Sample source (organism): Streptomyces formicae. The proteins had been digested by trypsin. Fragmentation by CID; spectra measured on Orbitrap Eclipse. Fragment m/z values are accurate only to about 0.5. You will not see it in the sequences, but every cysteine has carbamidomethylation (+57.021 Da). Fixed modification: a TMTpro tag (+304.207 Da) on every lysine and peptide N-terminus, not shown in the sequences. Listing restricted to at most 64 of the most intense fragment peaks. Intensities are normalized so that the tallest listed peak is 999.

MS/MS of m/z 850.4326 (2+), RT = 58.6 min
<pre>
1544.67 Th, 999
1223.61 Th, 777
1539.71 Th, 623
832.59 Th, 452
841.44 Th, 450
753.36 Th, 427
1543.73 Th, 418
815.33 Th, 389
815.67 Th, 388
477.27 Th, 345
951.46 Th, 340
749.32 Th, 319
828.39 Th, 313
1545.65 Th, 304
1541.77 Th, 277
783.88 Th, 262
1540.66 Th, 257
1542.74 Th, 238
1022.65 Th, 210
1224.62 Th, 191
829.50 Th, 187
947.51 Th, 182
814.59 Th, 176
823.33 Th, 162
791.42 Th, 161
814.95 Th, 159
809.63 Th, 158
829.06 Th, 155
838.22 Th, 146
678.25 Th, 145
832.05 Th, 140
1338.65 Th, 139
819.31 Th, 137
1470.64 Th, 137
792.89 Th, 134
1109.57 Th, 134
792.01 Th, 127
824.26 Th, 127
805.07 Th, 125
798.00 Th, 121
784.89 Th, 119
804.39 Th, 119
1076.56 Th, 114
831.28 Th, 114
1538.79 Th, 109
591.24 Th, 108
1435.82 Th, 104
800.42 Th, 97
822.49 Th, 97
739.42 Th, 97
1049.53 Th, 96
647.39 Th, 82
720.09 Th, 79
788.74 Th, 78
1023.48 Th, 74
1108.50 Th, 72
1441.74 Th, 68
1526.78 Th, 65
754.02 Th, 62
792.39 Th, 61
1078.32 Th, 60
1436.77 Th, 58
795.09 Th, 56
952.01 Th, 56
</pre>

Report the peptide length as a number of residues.
Residue count: 15.

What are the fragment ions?
477.27 (y5 or b2); 591.24 (y7); 678.25 (y8); 749.32 (y9); 753.36 (b4); 841.44 (prec-H2O^2); 947.51 (y11); 951.46 (b6); 1022.65 (b7); 1023.48 (b7 M+1); 1076.56 (y12); 1109.57 (b8); 1223.61 (y13); 1224.62 (y13 M+1); 1338.65 (y14)

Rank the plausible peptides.
  GDFEVVASGGTSGGR | 99%

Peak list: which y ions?
y7, y8, y9, y11, y12, y13 and y14.